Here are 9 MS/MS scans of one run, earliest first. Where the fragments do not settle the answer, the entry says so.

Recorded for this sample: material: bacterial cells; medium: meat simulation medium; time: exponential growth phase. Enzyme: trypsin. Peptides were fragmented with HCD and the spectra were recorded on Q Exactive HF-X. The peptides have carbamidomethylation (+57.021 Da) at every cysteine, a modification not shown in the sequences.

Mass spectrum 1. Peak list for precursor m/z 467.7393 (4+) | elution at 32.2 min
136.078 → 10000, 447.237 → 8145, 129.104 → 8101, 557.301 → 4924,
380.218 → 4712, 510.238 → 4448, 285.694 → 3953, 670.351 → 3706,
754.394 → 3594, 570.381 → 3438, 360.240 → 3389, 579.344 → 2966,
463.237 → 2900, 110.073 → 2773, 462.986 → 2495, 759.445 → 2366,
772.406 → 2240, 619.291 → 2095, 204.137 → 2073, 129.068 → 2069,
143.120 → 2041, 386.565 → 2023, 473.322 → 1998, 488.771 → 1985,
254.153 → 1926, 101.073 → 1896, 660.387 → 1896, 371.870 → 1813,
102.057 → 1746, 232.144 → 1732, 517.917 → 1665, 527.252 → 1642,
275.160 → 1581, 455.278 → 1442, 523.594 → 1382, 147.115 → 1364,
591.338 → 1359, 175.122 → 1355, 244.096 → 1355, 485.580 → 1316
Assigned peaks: y1 (175.122) | y2 (232.144) | y3 (360.240) | y4 (473.322) | y5 (570.381) | y5²⁺ (285.694) | y8²⁺ (488.771) | y9²⁺ (557.301) | y9³⁺ (371.870) | y11²⁺ (670.351) | y11³⁺ (447.237) | y12³⁺ (485.580) | y13³⁺ (523.594) | b5-H2O (510.238) | a1 (101.073) | p-H2O⁴⁺ (462.986) | p-NH3⁴⁺ (463.237) | NE internal (244.096) | imm(E) (102.057) | imm(H) (110.073) | imm(Y) (136.078)
Top hit: QGINDPEHYNEPLKGR via the M+1 peak (0.98)
Calculated monoisotopic mass: 1865.9020 Da
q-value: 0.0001

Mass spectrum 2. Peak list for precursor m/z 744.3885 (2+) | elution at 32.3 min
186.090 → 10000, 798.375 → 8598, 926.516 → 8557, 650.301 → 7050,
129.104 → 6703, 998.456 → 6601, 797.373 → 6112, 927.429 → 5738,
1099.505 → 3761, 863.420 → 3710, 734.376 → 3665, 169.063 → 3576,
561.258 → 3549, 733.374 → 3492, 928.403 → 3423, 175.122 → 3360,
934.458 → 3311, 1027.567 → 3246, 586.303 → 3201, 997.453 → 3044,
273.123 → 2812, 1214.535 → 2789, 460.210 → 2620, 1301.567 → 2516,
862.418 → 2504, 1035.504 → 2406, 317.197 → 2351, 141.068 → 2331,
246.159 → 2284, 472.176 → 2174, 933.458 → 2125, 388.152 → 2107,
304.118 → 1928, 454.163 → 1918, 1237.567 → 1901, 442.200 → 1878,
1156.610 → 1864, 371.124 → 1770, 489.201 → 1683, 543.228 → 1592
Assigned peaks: y1 (175.122) | y8 (926.516) | y9 (1027.567) | y10 (1156.610) | b4 (460.210) | b5 (561.258) | b4-H2O (442.200)
Top hit: SDKETPLANENIR via the M+1 peak (0.85); alternatively none of these (0.15)
Calculated monoisotopic mass: 1485.7423 Da
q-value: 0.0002

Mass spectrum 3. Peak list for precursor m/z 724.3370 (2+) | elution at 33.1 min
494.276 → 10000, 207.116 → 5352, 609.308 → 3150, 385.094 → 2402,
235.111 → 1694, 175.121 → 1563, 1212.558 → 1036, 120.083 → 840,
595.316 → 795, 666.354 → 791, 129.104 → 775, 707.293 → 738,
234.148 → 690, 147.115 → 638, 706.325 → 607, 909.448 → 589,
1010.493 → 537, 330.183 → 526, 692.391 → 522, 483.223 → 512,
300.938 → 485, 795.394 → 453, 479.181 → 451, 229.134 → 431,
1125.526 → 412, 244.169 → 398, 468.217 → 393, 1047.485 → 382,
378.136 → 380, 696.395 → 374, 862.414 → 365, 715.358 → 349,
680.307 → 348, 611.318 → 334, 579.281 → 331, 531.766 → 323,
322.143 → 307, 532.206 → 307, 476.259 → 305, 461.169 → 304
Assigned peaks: -
Top hit: not identified

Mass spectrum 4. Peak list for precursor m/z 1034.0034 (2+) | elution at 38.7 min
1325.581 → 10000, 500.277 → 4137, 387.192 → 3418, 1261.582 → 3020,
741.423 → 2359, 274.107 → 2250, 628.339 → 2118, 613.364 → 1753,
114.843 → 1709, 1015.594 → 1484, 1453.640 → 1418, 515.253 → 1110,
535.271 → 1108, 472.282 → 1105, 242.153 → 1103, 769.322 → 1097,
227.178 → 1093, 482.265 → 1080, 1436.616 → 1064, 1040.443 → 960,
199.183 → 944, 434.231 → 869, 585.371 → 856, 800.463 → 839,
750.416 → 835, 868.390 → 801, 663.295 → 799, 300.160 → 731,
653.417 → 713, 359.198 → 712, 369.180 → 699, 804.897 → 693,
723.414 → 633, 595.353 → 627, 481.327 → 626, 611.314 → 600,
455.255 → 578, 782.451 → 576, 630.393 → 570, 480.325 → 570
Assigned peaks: y7 (769.322) | y8 (868.390) | y10 (1040.443) | y13 (1325.581) | y13²⁺ (663.295) | y14 (1453.640) | b2 (227.178) | b5 (500.277) | b6 (613.364) | b7 (741.423) | y13-CH4SO (1261.582) | y14-NH3 (1436.616) | b5-H2O (482.265) | b6-H2O (595.353) | b7-H2O (723.414) | a2 (199.183) | a5 (472.282) | a6 (585.371) | IQ internal (242.153) | SGE internal (274.107) | GEI internal (300.160) | LSGE internal (387.192)
Top hit: ILSGEIQPSTGDVSM(+15.99)SSGER via the M+1 peak (0.90)
Calculated monoisotopic mass: 2064.9634 Da
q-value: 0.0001

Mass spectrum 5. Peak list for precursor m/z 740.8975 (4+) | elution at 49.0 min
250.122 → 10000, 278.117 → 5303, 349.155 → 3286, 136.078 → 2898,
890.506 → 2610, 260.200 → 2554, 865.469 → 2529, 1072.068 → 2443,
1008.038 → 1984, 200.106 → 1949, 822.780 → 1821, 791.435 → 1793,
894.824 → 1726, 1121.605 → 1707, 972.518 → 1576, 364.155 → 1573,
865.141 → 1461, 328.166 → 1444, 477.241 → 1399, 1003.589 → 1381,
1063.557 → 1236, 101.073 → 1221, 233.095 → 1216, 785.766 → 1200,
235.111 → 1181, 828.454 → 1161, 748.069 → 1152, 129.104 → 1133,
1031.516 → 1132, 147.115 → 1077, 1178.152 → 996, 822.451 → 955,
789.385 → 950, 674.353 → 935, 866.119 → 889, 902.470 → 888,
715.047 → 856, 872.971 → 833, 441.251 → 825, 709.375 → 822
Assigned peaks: y1 (147.115) | y2 (260.200) | y6 (674.353) | y7 (789.385) | y8 (902.470) | y9 (1031.516) | y16²⁺ (872.971) | y18²⁺ (972.518) | y19²⁺ (1008.038) | y20²⁺ (1072.068) | y20³⁺ (715.047) | y21²⁺ (1121.605) | y21³⁺ (748.069) | y22²⁺ (1178.152) | y22³⁺ (785.766) | y23³⁺ (828.454) | y25³⁺ (894.824) | b2 (278.117) | b3 (349.155) | y1-H2O (129.104) | y20-NH3²⁺ (1063.557) | a2 (250.122) | AQ internal (200.106) | YA internal (235.111) | AQQ internal (328.166) | AQQL internal (441.251) | imm(Q) (101.073) | imm(Y) (136.078)
Top hit: NYAQQLVQAAQAGKTDKIEIDNNADLK via the M+1 peak (0.98)
Calculated monoisotopic mass: 2958.5047 Da
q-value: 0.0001

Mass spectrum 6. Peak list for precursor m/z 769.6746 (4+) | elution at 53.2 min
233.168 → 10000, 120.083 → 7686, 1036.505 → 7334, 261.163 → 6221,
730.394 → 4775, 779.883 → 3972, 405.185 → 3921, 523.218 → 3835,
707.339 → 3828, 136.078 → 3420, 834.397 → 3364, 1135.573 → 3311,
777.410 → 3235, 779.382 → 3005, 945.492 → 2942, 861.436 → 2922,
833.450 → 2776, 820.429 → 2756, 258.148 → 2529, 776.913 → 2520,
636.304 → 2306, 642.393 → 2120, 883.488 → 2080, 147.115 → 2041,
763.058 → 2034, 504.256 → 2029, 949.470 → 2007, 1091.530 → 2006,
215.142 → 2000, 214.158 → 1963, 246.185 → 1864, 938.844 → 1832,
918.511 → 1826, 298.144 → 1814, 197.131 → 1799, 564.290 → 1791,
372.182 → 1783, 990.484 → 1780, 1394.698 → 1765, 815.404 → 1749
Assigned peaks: y1 (147.115) | y2 (246.185) | y11 (1394.698) | y16²⁺ (945.492) | y25³⁺ (938.844) | b2 (261.163) | a2 (233.168) | VGT internal (258.148) | PEA internal (298.144) | imm(F) (120.083) | imm(Y) (136.078)
Top hit: FLVGTPIKEVTPEAVVYQENDELKEVK via the M+1 peak (0.60); alternatively none of these (0.40)

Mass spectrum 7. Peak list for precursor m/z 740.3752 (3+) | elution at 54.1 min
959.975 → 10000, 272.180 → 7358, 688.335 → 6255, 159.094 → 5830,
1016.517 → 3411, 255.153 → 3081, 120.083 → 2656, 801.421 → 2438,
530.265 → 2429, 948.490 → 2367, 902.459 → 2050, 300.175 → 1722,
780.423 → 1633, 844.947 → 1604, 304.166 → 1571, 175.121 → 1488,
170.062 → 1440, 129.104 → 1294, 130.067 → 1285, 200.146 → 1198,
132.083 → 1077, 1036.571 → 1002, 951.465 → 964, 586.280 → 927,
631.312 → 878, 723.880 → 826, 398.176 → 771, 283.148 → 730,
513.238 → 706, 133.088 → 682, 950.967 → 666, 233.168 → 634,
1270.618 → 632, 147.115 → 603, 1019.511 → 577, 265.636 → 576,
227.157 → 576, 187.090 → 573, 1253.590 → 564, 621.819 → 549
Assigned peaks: y1 (175.121) | y2 (304.166) | y4 (530.265) | y4²⁺ (265.636) | y5 (631.312) | y6 (688.335) | y7 (801.421) | y8 (948.490) | y12²⁺ (723.880) | y13²⁺ (780.423) | y14²⁺ (844.947) | y15²⁺ (902.459) | y16²⁺ (959.975) | y17²⁺ (1016.517) | b2 (300.175) | b9²⁺ (586.280) | b10 (1270.618) | y4-NH3 (513.238) | y16-H2O²⁺ (950.967) | y16-NH3²⁺ (951.465) | b10-NH3 (1253.590) | a2 (272.180) | imm(F) (120.083) | imm(W) (159.094)
Top hit: WLDDEINREVFLGTPEER via the M+1 peak (0.99)
Calculated monoisotopic mass: 2217.0702 Da
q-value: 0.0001

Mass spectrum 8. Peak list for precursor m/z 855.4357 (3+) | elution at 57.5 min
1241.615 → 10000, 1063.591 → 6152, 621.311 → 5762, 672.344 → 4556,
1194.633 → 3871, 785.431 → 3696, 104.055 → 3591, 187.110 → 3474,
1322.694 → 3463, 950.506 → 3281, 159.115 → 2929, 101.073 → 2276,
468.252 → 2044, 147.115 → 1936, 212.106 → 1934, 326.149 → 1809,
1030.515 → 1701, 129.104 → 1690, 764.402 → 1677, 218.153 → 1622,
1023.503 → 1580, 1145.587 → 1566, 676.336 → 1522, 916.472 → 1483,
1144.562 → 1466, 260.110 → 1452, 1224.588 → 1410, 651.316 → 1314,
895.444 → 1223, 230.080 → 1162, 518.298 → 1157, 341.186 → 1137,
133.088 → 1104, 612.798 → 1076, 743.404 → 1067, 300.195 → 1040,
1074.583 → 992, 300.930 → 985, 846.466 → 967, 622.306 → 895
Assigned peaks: y1 (147.115) | y2 (218.153) | y4 (468.252) | y6 (672.344) | y7 (785.431) | y8 (916.472) | y9 (1030.515) | y10 (1144.562) | y11 (1241.615) | y11²⁺ (621.311) | b2 (187.110) | b3 (300.195) | b9 (950.506) | b10 (1063.591) | b11 (1194.633) | b12 (1322.694) | y1-H2O (129.104) | y11-NH3 (1224.588) | y11-NH3²⁺ (612.798) | y12-H2O²⁺ (676.336) | a2 (159.115) | PN internal (212.106) | MQ internal (260.110) | THS internal (326.149) | PTHSID internal (651.316) | imm(Q) (101.073) | imm(M) (104.055)
Top hit: SVLPTHSIDLMQPNNMLGFSYAK via the M+1 peak (0.95)
Calculated monoisotopic mass: 2562.2611 Da
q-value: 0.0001

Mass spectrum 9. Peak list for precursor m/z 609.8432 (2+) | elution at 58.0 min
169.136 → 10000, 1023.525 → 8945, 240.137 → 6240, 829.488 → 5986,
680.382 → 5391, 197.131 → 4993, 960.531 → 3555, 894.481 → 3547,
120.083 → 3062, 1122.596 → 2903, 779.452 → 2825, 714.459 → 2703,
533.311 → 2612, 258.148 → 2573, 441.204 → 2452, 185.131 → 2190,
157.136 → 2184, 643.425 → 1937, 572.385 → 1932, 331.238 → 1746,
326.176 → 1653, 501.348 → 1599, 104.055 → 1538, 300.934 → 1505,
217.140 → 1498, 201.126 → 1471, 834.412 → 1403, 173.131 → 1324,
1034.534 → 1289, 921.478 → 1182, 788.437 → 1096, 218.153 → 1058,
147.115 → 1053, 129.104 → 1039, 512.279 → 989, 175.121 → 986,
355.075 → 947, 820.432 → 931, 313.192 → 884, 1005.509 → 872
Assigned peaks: y1 (147.115) | y2 (218.153) | y3 (331.238) | y5 (501.348) | y6 (572.385) | y7 (643.425) | y8 (714.459) | y9 (829.488) | y10 (960.531) | b3 (258.148) | y1-H2O (129.104) | y2-NH3 (201.126) | b3-H2O (240.137) | AAGL internal (313.192) | imm(M) (104.055)
Top hit: GSIMDAAAGLLAK via the M+1 peak (0.99)
Calculated monoisotopic mass: 1216.6486 Da
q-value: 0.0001